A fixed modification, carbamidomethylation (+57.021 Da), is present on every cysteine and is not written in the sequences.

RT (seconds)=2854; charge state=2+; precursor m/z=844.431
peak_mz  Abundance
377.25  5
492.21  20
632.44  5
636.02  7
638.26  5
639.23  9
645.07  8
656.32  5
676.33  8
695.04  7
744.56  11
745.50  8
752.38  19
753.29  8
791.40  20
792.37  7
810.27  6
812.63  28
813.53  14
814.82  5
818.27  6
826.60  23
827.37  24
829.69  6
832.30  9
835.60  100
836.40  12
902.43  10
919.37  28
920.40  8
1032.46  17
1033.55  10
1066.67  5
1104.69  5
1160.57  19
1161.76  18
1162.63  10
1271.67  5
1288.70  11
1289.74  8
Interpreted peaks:
377.25	y3 +TEK
492.21	y4 +D
676.33	y6 +AI
791.40	y7 +D
919.37	y8 +Q
1032.46	y9 +I
1160.57	y10 +Q
1288.70	y11 +Q
645.07	y11++
656.32	b6
902.43	y8-NH3
1271.67	y11-NH3
638.26	b6-H2O
639.23	b6-NH3
752.38	b7-NH3
835.60	precursor-H2O++
753.29	b7-NH3 isotope
792.37	y7 isotope
920.40	y8 isotope
1033.55	y9 isotope
1289.74	y11 isotope
ID: QASIQQIQDAIDTEK (very strong, 99%)
Modified residues: none
Chemical formula: C70H118N20O28
Calculated monoisotopic mass: 1686.8424 Da
Intensity explained: 61%
Cleavages seen: 8 of 14
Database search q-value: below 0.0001
Order taken from the database: Q1-I4, A10-I11, T13-K15

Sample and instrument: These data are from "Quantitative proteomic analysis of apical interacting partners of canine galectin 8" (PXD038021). Sample origin: Canis lupus familiaris. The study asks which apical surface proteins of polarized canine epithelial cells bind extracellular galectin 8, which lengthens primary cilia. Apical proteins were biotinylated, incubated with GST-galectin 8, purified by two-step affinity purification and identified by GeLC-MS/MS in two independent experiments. The proteins underwent trypsin digestion. MS/MS on LTQ Orbitrap Elite, fragmentation by CID. Low-resolution MS/MS; allow 0.5 m/z on fragment masses.